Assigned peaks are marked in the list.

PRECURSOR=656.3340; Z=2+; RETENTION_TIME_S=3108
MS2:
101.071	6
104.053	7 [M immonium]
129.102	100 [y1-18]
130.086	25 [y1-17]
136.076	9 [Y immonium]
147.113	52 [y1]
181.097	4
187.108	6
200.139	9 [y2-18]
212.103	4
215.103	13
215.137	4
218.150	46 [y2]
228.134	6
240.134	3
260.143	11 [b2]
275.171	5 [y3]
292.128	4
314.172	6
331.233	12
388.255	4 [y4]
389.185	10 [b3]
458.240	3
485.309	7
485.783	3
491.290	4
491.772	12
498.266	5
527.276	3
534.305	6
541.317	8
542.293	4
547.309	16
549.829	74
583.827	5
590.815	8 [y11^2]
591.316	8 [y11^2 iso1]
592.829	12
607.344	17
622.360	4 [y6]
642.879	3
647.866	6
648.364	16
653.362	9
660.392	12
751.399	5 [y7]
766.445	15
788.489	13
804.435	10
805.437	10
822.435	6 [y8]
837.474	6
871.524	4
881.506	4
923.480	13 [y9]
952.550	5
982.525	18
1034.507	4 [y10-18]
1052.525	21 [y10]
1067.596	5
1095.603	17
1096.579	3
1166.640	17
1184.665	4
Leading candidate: MKETAEAYLGAK
Confidence in the match: 0.99
Formula: C57H94N14O19S
Precursor mass error: -0.5 ppm
Source protein: Uncharacterized protein (NEMVEDRAFT_v1g189485, A7SG65)
Species: Nematostella vectensis
Neutral mass: 1310.653 Da
Order not fixed by the main ion series: A7-Y8

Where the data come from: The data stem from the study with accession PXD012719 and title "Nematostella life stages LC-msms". Material from Nematostella vectensis was analysed. Digested with trypsin. Instrument and fragmentation method: Q Exactive, HCD.